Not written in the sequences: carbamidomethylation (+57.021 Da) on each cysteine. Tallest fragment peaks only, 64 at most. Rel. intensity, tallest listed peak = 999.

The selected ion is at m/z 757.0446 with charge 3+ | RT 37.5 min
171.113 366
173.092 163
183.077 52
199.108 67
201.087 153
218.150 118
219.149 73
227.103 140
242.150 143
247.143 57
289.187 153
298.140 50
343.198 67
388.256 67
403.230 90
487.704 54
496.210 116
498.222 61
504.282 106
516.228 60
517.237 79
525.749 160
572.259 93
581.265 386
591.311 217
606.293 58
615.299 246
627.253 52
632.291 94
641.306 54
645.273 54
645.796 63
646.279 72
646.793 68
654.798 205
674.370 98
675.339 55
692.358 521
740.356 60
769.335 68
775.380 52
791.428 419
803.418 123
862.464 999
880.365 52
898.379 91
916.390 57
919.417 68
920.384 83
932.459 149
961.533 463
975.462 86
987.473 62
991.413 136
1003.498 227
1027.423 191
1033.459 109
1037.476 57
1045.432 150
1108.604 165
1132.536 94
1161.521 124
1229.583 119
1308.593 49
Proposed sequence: AVATGKM(+15.99)DENQFVAVTSTNAAK (prob. 99%)
Mods: oxidation on M7; Theoretical neutral mass: 2268.1056 Da; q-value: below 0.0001
Assigned peaks: 218.150 (y2+); 289.187 (y3+); 403.230 (y4+); 504.282 (y5+); 591.311 (y6+); 692.358 (y7+); 791.428 (y8+); 862.464 (y9+); 961.533 (y10+); 1108.604 (y11+); 171.113 (b2+); 242.150 (b3+); 343.198 (b4+); 919.417 (b9+); 1033.459 (b10+); 517.237 (b10++); 1161.521 (b11+); 581.265 (b11++); 1308.593 (b12+); 654.798 (b12++); 572.259 (b11-H2O++); 645.796 (b12-H2O++); 646.279 (b12-NH3++); 173.092 (internal AT); 219.149 (internal FV-CO); 247.143 (internal FV)

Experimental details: The study's record names Homo sapiens and Mus musculus. Sample conditions: strain: hiPSC-derived induced neurons; material: induced neurons; time: 3 weeks; extract: postsynaptic density fraction. Cleaved with trypsin. Fragmentation was carried out by HCD, with Q Exactive as the instrument.